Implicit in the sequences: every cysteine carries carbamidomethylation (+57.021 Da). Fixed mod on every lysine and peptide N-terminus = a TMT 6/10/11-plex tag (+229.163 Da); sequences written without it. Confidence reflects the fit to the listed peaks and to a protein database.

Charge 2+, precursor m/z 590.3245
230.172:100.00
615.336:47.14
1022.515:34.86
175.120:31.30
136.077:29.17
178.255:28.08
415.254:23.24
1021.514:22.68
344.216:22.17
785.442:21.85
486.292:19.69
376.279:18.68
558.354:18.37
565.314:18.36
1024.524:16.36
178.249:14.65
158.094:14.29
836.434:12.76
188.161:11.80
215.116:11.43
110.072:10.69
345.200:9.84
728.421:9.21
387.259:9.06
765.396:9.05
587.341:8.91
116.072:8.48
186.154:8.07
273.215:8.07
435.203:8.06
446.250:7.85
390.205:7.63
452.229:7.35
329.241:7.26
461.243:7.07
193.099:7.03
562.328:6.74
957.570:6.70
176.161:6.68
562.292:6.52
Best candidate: NAAEIGYGR
ID confidence: 99%
Modified residues: only the fixed ones
Elemental formula: C48[13C]4H83N14[15N]O16
Theoretical neutral mass: 1178.6247 Da
Intensity explained: 60%
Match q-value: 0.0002
Protein match: DinB-like domain-containing protein (Dhaf_2401, B8FTJ5)
Residues: 153-161
Organism: Desulfitobacterium hafniense
Precursor neutral mass: 1178.634 Da
Residues the ladder does not order: Y7-G8
Identified fragments:
  136.08 Imm-Y
  158.09 y1-NH3
  175.12 y1
  215.12 y2-NH3
  230.17 tag ion
  344.22 b1
  387.26 a2
  415.25 b2
  435.20 y4-NH3
  452.23 y4
  486.29 b3
  565.31 y5
  587.34 a4
  615.34 b4
  728.42 b5
  765.40 y7
  785.44 b6
  836.43 y8

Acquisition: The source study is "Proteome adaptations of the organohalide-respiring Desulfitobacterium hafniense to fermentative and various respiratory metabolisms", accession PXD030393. Organism: Desulfitobacterium hafniense DCB-2. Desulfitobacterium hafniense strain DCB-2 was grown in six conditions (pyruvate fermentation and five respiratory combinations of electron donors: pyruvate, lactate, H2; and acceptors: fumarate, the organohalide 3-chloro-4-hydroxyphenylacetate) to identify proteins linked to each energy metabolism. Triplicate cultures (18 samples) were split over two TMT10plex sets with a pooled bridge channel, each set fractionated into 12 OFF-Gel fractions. Recorded for this sample: strain: DCB-2; material: cells; extract: OFF-Gel peptide fraction; fraction: 07. Proteolytic enzyme: trypsin. Acquisition: HCD on Orbitrap Fusion Lumos.